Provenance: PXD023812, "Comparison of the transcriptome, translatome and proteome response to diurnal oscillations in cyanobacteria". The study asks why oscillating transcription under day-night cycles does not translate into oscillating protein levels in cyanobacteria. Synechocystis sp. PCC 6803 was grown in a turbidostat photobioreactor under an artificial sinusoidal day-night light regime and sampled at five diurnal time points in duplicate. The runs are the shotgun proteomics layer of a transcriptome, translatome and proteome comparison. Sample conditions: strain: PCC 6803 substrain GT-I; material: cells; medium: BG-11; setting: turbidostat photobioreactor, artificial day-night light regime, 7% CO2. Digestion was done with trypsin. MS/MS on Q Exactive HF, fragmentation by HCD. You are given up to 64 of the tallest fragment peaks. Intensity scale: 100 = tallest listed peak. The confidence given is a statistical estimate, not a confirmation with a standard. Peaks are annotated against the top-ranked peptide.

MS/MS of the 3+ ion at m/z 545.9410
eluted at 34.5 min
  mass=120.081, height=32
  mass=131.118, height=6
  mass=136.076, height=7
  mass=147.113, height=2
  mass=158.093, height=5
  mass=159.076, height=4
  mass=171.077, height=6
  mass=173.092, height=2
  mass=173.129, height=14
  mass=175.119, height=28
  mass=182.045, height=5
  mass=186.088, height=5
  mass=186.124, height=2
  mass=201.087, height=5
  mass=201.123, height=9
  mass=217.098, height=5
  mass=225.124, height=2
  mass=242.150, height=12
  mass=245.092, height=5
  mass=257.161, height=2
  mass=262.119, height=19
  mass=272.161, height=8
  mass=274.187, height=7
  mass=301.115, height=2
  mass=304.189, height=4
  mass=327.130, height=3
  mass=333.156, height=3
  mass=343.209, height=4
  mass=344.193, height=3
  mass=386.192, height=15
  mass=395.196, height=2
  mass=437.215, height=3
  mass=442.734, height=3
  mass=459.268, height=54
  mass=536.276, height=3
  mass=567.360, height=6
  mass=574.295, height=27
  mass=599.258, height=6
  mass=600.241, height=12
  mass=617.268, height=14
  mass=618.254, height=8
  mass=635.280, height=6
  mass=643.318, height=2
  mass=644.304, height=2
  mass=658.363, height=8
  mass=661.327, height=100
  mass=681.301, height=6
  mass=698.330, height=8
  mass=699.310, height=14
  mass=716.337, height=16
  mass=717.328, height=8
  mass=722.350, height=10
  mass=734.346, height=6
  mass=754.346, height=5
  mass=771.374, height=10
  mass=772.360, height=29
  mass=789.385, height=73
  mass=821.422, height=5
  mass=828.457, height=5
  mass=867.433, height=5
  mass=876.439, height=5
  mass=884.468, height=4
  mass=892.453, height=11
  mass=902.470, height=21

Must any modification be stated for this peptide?
Nope.

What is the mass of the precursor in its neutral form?
It comes to 1634.801 Da, via (m/z − 1.00728) × 3.

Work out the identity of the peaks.
661.327 y6 | 789.385 y7 | 459.268 y4 | 120.081 imm(F) | 772.360 y7-NH3 | 175.119 y1 | 574.295 y5 | 902.470 y8 | 262.119 b2 | 716.337 b8-H2O | 386.192 y7-H2O++ | 617.268 b7-H2O | 242.150 int. LQ | 771.374 y7-H2O | 618.254 b7-NH3 | 274.187 y2 | 734.346 b8 | 635.280 b7 | 158.093 y1-NH3 | 186.088 int. NA | 245.092 b2-NH3 | 159.076 int. GT | 333.156 b3 | 442.734 y8-H2O++ | 536.276 y10-NH3++ | 643.318 y6-H2O | 301.115 int. DGQ | 257.161 y2-NH3 | 395.196 y7++ | 644.304 y6-NH3

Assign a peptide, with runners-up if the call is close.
{"FNAGTGSVLQSDGQVR": "99%"}